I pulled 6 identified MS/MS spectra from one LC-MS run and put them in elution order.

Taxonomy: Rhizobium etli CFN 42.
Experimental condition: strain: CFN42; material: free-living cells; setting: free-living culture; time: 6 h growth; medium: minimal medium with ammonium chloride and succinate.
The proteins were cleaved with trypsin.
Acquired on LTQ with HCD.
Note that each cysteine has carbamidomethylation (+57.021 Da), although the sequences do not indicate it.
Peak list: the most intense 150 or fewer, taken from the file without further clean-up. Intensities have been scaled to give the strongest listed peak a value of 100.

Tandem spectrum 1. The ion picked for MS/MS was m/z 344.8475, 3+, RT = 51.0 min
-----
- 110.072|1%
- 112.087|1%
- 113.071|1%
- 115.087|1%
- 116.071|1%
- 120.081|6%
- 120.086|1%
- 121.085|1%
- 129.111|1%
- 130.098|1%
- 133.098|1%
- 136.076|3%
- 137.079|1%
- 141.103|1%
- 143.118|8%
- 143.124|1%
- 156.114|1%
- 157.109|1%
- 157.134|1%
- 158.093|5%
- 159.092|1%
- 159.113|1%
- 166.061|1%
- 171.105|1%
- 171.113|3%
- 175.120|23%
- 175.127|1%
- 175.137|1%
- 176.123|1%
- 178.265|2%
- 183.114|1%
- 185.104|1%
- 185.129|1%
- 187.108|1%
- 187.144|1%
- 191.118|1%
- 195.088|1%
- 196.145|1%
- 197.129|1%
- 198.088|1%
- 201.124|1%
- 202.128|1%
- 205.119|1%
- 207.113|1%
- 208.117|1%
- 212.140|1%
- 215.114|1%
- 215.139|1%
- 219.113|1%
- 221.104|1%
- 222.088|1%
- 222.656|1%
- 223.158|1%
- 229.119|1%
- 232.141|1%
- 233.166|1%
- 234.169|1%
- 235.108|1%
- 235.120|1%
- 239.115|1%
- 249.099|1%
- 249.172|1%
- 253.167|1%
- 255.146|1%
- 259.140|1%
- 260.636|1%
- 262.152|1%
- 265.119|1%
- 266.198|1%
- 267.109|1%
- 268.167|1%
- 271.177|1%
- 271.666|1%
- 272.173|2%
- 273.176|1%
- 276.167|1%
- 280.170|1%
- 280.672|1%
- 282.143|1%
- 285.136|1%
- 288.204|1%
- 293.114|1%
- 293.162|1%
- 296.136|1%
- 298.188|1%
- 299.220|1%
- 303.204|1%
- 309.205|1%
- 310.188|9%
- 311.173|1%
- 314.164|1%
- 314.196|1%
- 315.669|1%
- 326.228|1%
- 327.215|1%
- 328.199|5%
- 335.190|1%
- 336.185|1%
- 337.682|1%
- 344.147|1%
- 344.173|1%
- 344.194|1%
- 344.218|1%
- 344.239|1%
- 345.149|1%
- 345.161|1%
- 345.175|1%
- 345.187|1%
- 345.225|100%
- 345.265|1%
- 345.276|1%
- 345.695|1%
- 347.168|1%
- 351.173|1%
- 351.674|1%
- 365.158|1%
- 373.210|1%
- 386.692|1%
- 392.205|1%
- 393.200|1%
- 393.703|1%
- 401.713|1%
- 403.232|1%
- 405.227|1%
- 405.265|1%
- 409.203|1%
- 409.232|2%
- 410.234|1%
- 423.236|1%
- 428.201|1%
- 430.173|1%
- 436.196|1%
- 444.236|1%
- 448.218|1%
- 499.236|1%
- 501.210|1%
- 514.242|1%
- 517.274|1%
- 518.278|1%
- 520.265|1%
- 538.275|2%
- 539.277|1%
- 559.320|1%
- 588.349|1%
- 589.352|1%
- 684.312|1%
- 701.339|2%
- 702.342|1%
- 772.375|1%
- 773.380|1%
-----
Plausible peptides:
#1 LFAYEHPR (firm, 99%)
Precursor error: +1.7 ppm
Bond coverage: 6 of 7
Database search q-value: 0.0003
What each peak is: 175.120 = y1; 120.081 = immonium F; 158.093 = y1-NH3; 136.076 = immonium Y; 272.173 = y2; 701.339 = y5; 538.275 = y4; 409.232 = y3; 207.113 = AY-CO internal; 772.375 = y6; 191.118 = FA-CO internal; 233.166 = a2; 110.072 = immonium H; 702.342 = y5 isotope; 255.146 = y2-NH3; 539.277 = y4 isotope; 239.115 = EH-CO internal; 112.087 = immonium R-NH3; 773.380 = y6 isotope; 121.085 = immonium F isotope; 351.173 = y5²⁺; 205.119 = y3²⁺; 219.113 = FA internal; 410.234 = y3 isotope; 430.173 = YEH internal; 157.109 = y1-H2O; 520.265 = y4-H2O; 267.109 = EH internal; 351.674 = y5²⁺ isotope; 235.108 = AY internal; 265.119 = YE-CO internal; 386.692 = y6²⁺; 249.099 = EH-H2O internal; 273.176 = y2 isotope; 208.117 = AY-CO internal isotope; 137.079 = immonium Y isotope; 176.123 = y1 isotope; 684.312 = y5-NH3; 260.636 = y4-H2O²⁺; 501.210 = AYEH internal; 392.205 = y3-NH3; 293.114 = YE internal; 234.169 = a2 isotope; 235.120 = HP internal

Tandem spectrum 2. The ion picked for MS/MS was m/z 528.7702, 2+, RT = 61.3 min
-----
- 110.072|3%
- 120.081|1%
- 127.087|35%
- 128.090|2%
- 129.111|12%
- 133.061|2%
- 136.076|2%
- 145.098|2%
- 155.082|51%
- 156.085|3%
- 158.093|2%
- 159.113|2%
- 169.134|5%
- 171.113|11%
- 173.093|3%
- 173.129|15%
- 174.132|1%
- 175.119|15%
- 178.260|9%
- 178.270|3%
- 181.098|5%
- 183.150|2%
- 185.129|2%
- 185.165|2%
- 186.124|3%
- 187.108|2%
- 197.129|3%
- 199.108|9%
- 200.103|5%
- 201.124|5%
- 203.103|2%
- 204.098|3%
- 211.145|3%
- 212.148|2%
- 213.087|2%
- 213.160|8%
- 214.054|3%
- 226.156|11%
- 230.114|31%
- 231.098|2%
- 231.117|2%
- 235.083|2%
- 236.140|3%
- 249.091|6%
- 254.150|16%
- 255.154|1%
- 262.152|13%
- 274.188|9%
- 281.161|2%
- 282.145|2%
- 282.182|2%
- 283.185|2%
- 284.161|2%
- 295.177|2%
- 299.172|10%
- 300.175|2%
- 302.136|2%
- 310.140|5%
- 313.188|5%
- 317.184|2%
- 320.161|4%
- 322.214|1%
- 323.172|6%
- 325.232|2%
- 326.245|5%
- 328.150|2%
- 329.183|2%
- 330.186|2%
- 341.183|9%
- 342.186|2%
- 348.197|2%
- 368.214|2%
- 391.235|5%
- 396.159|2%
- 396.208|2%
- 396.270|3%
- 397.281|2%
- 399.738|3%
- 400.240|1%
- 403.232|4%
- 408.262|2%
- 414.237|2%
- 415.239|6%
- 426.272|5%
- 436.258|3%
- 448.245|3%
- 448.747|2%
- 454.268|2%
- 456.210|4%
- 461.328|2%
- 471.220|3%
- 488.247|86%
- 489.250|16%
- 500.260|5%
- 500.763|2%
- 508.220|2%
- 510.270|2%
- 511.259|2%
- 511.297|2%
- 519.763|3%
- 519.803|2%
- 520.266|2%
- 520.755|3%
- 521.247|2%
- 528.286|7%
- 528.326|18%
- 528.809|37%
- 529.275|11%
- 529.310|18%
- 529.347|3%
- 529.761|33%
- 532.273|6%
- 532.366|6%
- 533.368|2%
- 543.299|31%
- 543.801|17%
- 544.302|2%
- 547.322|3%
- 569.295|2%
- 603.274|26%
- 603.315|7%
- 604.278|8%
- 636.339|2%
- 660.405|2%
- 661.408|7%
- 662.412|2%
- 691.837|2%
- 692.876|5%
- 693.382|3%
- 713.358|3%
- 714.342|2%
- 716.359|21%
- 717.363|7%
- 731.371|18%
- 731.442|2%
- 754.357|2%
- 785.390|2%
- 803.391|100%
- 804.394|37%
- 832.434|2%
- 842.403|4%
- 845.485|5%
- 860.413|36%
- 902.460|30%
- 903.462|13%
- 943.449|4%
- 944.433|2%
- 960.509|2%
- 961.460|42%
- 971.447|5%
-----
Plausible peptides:
#1 GPVSIDPESR (firm, 99%)
Precursor error: +1.0 ppm
Bond coverage: 8 of 9
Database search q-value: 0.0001
What each peak is: 803.391 = y7; 488.247 = y4; 155.082 = b2; 804.394 = y7 isotope; 127.087 = a2; 902.460 = y8; 603.274 = y5; 716.359 = y6; 254.150 = b3; 489.250 = y4 isotope; 175.119 = y1; 173.129 = SI-CO internal; 262.152 = y2; 903.462 = y8 isotope; 226.156 = a3; 341.183 = b4; 604.278 = y5 isotope; 717.363 = y6 isotope; 323.172 = b4-H2O; 169.134 = PV-CO internal; 500.260 = y9²⁺; 201.124 = SI internal; 313.188 = a4; 426.272 = a5; 236.140 = b3-H2O; 156.085 = b2 isotope; 436.258 = b5-H2O; 197.129 = PV internal; 519.763 = parent-H2O²⁺; 471.220 = y4-NH3; 213.087 = DP internal; 500.763 = y9²⁺ isotope; 284.161 = PVS internal; 158.093 = y1-NH3; 128.090 = a2 isotope; 569.295 = b6; 454.268 = b5; 342.186 = b4 isotope; 520.266 = parent-H2O²⁺ isotope; 159.113 = VS-CO internal; 187.108 = VS internal; 255.154 = b3 isotope; 174.132 = SI-CO internal isotope

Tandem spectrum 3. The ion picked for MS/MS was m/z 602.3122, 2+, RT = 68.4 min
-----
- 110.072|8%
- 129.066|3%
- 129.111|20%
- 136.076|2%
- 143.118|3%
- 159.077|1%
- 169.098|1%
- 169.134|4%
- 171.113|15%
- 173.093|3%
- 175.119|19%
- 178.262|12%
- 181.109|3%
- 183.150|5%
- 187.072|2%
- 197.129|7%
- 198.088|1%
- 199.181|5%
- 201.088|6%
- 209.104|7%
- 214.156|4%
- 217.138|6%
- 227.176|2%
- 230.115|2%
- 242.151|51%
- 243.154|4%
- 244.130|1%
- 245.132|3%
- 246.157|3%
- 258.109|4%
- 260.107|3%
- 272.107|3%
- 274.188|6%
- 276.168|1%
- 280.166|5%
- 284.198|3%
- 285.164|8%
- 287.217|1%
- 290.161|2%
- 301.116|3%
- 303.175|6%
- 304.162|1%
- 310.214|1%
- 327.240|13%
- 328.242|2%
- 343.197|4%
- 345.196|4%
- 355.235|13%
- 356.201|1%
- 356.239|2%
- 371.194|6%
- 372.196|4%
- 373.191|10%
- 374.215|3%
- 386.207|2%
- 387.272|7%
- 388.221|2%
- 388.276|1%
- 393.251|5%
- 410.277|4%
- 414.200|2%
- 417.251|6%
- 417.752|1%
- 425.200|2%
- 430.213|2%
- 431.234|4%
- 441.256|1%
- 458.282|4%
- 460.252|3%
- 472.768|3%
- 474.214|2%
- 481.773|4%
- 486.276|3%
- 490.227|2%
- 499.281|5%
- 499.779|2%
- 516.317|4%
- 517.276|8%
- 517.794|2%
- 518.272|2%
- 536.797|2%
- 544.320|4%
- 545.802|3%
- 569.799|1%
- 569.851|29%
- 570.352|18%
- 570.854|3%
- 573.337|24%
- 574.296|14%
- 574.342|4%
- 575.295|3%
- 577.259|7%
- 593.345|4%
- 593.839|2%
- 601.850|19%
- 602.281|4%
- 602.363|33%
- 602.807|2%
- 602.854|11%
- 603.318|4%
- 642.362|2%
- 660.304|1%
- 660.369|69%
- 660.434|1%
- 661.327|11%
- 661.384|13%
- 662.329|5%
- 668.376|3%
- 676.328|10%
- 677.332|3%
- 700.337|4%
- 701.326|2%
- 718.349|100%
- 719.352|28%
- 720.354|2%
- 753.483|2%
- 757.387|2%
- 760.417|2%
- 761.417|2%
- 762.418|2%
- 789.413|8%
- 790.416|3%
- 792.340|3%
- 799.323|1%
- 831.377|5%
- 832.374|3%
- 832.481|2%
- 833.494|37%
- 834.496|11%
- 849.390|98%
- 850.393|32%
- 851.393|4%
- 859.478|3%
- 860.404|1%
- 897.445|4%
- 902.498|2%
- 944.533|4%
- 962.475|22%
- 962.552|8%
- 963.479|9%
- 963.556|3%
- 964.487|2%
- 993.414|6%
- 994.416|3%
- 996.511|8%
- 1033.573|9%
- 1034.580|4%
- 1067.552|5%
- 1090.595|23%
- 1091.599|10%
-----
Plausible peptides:
#1 AGIIMGSGGPSTR (firm, 99%)
Precursor error: +1.7 ppm
Bond coverage: 10 of 12
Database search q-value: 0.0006
What each peak is: 718.349 = y8; 849.390 = y9; 242.151 = b3; 850.393 = y9 isotope; 719.352 = y8 isotope; 962.475 = y10; 175.119 = y1; 574.296 = y6; 327.240 = a4; 355.235 = b4; 661.327 = y7; 963.479 = y10 isotope; 517.276 = y5; 662.329 = y7 isotope; 831.377 = y9-H2O; 243.154 = b3 isotope; 214.156 = a3; 700.337 = y8-H2O; 458.282 = a5; 851.393 = y9 2nd isotope; 460.252 = y4; 129.066 = b2; 832.374 = y9-H2O isotope; 486.276 = b5; 575.295 = y6 isotope; 284.198 = GII internal; 964.487 = y10 2nd isotope; 701.326 = y8-NH3; 356.239 = b4 isotope; 328.242 = a4 isotope; 425.200 = y9²⁺; 720.354 = y8 2nd isotope; 276.168 = y2

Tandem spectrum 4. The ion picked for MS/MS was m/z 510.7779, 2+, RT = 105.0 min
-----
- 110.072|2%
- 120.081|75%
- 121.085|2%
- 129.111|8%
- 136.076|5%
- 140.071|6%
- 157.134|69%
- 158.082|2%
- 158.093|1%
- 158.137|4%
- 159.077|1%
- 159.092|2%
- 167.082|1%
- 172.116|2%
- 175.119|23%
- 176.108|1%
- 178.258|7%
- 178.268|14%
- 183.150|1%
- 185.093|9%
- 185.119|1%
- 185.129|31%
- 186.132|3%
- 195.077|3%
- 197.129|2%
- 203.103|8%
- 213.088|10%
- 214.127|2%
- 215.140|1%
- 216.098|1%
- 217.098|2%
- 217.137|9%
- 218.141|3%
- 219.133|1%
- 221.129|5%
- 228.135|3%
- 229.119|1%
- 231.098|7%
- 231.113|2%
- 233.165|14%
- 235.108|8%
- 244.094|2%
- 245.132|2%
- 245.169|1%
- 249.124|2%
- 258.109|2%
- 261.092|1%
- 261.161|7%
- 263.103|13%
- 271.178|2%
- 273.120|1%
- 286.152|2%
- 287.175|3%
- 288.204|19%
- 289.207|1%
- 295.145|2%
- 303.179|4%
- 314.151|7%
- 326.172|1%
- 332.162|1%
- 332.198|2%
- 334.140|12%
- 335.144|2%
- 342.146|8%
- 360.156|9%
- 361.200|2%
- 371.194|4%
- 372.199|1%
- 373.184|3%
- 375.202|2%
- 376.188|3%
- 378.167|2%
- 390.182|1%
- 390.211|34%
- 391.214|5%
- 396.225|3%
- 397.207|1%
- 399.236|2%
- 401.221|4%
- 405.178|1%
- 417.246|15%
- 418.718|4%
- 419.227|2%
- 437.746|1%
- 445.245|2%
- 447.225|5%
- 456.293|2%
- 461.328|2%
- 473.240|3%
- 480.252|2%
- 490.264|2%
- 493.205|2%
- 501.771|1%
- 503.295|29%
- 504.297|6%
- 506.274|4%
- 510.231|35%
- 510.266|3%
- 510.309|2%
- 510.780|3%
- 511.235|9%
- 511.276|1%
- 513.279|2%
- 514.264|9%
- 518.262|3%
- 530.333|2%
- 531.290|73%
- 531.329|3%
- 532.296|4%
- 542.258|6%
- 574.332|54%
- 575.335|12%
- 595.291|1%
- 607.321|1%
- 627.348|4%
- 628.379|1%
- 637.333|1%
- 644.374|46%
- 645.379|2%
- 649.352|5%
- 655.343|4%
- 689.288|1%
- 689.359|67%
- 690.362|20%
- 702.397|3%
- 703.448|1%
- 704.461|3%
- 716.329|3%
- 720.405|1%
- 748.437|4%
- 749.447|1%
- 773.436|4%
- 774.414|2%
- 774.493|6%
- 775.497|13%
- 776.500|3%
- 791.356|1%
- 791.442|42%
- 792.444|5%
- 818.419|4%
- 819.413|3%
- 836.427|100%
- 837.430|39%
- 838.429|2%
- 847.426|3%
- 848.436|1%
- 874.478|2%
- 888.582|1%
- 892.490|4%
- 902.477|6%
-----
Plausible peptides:
#1 ALFDAISQR (firm, 99%)
Precursor error: +1.2 ppm
Bond coverage: 7 of 8
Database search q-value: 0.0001
What each peak is: 836.427 = y7; 120.081 = immonium F; 157.134 = a2; 689.359 = y6; 574.332 = y5; 837.430 = y7 isotope; 390.211 = y3; 185.129 = b2; 503.295 = y4; 175.119 = y1; 690.362 = y6 isotope; 233.165 = LF-CO internal; 263.103 = FD internal; 575.335 = y5 isotope; 334.140 = FDA internal; 235.108 = FD-CO internal; 261.161 = LF internal; 504.297 = y4 isotope; 391.214 = y3 isotope; 447.225 = b4; 158.137 = a2 isotope; 818.419 = y7-H2O; 303.179 = y2; 418.718 = y7²⁺; 376.188 = LFD internal; 510.780 = parent²⁺; 518.262 = b5; 373.184 = y3-NH3; 186.132 = b2 isotope; 121.085 = immonium F isotope; 332.198 = b3; 335.144 = FDA internal isotope; 419.227 = a4; 490.264 = a5; 286.152 = y2-NH3; 838.429 = y7 2nd isotope; 216.098 = SQ internal; 158.093 = y1-NH3; 501.771 = parent-H2O²⁺; 372.199 = y3-H2O
Likely interfering peptide: ETFLNELR/2 at m/z 511.27, with 231.098 = b2; 288.204 = y2; 378.167 = b3; 417.246 = y3; 531.290 = y4; 644.374 = y5; 791.442 = y6; 847.426 = b7; 892.490 = y7

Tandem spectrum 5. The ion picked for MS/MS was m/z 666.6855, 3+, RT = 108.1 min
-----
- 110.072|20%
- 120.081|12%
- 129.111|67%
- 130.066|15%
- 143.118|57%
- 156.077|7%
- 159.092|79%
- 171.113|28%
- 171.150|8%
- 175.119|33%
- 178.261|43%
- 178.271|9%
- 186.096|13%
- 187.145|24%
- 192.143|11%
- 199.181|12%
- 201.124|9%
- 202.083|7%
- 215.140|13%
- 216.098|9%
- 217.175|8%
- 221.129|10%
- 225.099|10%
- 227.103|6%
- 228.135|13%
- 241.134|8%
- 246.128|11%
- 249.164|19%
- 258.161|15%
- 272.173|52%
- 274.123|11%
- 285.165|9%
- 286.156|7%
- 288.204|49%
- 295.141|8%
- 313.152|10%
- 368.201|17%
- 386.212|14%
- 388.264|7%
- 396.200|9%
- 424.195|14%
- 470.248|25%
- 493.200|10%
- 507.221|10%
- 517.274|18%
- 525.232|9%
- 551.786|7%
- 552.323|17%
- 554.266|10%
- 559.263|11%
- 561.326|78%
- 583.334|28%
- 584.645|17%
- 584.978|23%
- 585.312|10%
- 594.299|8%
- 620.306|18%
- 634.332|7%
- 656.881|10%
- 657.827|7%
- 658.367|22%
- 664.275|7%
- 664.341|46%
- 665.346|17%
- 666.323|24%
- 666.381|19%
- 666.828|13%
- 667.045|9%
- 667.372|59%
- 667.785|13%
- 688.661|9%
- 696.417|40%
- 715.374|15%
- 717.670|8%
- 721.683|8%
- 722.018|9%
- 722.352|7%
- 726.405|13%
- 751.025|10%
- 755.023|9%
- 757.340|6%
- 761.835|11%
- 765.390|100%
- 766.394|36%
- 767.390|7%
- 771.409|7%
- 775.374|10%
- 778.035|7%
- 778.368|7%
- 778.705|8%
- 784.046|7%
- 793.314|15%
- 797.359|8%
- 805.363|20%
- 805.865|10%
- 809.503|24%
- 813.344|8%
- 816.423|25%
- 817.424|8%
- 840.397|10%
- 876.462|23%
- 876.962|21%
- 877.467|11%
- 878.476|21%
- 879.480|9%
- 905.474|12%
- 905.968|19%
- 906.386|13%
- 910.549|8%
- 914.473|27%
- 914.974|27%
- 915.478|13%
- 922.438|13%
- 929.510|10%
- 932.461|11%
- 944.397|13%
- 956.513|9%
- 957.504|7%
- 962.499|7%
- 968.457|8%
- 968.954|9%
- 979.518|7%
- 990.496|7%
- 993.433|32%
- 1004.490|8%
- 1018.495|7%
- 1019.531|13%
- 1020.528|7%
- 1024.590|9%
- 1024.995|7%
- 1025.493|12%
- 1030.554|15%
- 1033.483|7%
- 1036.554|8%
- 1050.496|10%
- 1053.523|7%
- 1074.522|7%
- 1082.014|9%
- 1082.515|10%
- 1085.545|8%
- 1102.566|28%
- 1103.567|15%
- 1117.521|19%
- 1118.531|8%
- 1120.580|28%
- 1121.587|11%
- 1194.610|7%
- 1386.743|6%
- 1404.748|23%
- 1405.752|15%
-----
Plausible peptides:
#1 AVTGQHPLSAGTITFNDIR (firm, 99%)
Precursor error: +0.8 ppm
Bond coverage: 12 of 18
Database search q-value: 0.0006
What each peak is: 765.390 = y6; 143.118 = a2; 288.204 = y2; 664.341 = y5; 766.394 = y6 isotope; 175.119 = y1; 1120.580 = b12; 171.113 = b2; 1102.566 = b12-H2O; 914.473 = y17²⁺; 914.974 = y17²⁺ isotope; 1404.748 = y13; 878.476 = y7; 110.072 = immonium H; 905.968 = y17-NH3²⁺; 517.274 = y4; 665.346 = y5 isotope; 1103.567 = b12-H2O isotope; 1405.752 = y13 isotope; 424.195 = TGQH internal; 1019.531 = b11; 915.478 = y17²⁺ 2nd isotope; 120.081 = immonium F; 905.474 = y17-H2O²⁺; 1121.587 = b12 isotope; 216.098 = SAG internal; 879.480 = y7 isotope; 1036.554 = y9; 594.299 = b6; 962.499 = b10; 1194.610 = y11; 551.786 = b12-H2O²⁺; 979.518 = y8; 771.409 = y14²⁺; 1020.528 = b11 isotope; 1386.743 = y13-H2O

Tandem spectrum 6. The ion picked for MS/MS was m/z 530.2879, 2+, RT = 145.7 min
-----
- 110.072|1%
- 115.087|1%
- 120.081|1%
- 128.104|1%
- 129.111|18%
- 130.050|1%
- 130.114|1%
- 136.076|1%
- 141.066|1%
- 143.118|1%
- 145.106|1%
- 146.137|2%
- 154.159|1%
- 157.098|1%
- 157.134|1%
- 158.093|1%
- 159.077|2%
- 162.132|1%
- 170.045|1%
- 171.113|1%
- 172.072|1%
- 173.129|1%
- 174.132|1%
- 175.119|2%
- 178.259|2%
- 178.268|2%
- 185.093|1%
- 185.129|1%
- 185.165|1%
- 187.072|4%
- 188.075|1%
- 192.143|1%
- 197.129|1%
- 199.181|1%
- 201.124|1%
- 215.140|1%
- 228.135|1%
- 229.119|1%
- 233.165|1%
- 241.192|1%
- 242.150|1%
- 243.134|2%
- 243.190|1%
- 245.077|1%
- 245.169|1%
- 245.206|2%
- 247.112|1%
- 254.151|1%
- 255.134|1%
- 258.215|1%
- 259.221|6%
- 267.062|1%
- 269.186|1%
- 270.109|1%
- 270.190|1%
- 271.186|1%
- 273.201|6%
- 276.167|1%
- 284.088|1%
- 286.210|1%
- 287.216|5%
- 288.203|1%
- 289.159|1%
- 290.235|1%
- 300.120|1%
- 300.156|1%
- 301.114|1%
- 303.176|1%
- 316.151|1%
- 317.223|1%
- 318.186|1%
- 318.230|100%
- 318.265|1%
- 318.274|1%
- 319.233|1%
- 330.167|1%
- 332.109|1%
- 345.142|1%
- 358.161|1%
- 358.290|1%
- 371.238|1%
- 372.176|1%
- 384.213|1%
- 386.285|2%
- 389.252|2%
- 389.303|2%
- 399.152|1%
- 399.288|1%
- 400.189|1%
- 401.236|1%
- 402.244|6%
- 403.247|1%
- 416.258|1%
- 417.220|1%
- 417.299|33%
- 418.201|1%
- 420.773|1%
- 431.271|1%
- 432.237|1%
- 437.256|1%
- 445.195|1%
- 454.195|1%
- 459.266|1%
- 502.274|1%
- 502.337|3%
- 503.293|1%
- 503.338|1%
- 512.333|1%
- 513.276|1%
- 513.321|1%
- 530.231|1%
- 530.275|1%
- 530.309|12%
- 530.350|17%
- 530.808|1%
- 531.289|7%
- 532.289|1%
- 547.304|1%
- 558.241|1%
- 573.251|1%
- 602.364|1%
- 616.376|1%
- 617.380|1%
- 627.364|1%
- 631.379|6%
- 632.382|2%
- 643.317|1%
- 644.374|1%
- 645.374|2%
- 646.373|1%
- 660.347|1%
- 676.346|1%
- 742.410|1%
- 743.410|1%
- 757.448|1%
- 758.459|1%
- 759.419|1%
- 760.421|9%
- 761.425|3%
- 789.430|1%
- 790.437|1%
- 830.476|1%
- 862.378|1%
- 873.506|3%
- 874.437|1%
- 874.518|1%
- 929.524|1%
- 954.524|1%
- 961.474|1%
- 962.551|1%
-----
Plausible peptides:
#1 DALEELLTR (good, 90%)
Precursor error: +0.4 ppm
Bond coverage: 7 of 8
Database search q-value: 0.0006
What each peak is: 760.421 = y6; 631.379 = y5; 187.072 = b2; 761.425 = y6 isotope; 873.506 = y7; 502.337 = y4; 159.077 = a2; 175.119 = y1; 389.252 = y3; 632.382 = y5 isotope; 300.156 = b3; 276.167 = y2; 742.410 = y6-H2O; 503.338 = y4 isotope; 158.093 = y1-NH3; 188.075 = b2 isotope; 437.256 = y7²⁺; 371.238 = y3-H2O; 743.410 = y6-H2O isotope; 558.241 = b5